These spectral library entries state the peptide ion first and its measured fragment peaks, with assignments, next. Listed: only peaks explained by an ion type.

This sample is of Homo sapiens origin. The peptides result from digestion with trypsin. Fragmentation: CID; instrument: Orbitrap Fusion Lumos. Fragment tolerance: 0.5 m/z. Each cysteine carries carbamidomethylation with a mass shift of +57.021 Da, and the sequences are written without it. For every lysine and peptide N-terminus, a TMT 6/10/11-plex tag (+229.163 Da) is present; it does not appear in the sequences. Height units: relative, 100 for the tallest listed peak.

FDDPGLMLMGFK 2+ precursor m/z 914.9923
376.34 6 y1
377.33 4 b1
492.32 24 b2
523.51 5 y2
562.38 4 y3-H2O
580.40 13 y3
607.40 89 b3
608.36 2 b3 isotope
711.51 8 y4
761.31 2 b5
824.47 3 y5
874.45 3 b6
905.82 14 p-H2O 2+
955.52 4 y6
1005.63 4 b7
1068.68 6 y7
1118.58 8 b8
1125.77 3 y8
1126.70 2 y8 isotope
1221.69 4 a9
1222.74 100 y9
1223.60 22 y9 isotope
1249.78 7 b9
1289.65 26 b10-NH3
1306.69 3 b10
1337.89 19 y10
1452.94 2 y11
1453.79 8 b11
How sure: 0.99

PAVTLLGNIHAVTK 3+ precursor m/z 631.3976
376.31 42 y1
392.83 49 y5 2+
441.40 8 b7 2+
449.33 11 y6 2+
477.38 66 y2
478.44 5 y2 isotope
497.44 10 b3
534.90 9 y8 2+
554.87 31 b9 2+
576.49 99 y3
598.46 6 b4
623.53 60 b10 2+
647.50 100 y4
648.48 8 y4 isotope
650.00 21 b11-H2O 2+
658.98 100 b11 2+
698.52 6 y11 2+
708.49 49 b12 2+
711.56 23 b5
759.02 26 b13 2+
784.59 57 y5
824.63 11 b6
881.65 11 b7
995.74 42 b8
1108.80 58 b9
1109.77 10 b9 isotope
How sure: 0.99